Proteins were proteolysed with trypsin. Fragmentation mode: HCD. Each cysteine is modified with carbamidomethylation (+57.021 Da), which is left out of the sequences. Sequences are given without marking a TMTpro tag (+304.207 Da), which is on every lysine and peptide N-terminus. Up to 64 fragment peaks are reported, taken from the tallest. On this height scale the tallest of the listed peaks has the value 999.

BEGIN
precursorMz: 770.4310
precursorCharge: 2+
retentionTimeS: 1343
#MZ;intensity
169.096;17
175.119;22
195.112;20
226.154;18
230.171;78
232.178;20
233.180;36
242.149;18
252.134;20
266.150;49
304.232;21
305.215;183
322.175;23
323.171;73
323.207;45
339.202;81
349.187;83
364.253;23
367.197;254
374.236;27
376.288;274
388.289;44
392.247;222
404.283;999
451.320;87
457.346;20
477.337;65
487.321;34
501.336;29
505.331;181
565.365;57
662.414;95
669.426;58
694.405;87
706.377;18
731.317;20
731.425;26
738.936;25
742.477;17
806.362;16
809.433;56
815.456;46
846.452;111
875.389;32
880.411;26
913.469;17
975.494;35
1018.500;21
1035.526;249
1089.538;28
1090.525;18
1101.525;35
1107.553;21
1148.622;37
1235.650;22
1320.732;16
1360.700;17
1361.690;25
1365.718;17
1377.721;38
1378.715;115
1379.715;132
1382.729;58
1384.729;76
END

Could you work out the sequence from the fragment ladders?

The 2+ precursor ion, m/z 770.4310, has neutral mass 1538.847 Da.

The y-ion series, read from the C-terminus, with a start of 19.018 (water plus a proton):
y1 451.320: +432.302 = K(+304.21)
y2 565.365: +114.045 = N
y3 694.405: +129.040 = E
y4 809.433: +115.028 = D
y6 1035.526: +226.093 = perhaps E + P (order unknown)
y7 1148.622: +113.096 = L/I
Remainder from the last y ion to MH+: 391.23 = S with the terminal +304.21

Start at 1.007 (a proton) and follow the b series from the N-terminus:
b1 392.247: +391.240 = S with the terminal +304.21
b2 505.331: +113.084 = L/I
b4 731.425: +226.094 = perhaps E + P (order unknown)
b5 846.452: +115.027 = D
b6 975.494: +129.042 = E
b7 1089.538: +114.044 = N
How far from the last b ion to MH+ minus water? 432.31 = K(+304.21)

What the steps support is SL(226.094 Da)DENK; they leave the rest open. Leu and Ile weigh the same, so both are written L.

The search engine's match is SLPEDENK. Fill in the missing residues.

The gap of 226.094 is PE, calculated 226.095.
The peptide's calculated mass is 1538.844 Da.

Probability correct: 99%
Identified fragments: cleaved tag (305.215); a1 (364.253); b1 (392.247); y1 (451.320); a2 (477.337); b2-H2O (487.321); b2 (505.331); y2 (565.365); y3 (694.405); b4 (731.425); y4 (809.433); b5 (846.452); b6 (975.494); y6-NH3 (1018.500); y6 (1035.526); b7 (1089.538); y7 (1148.622)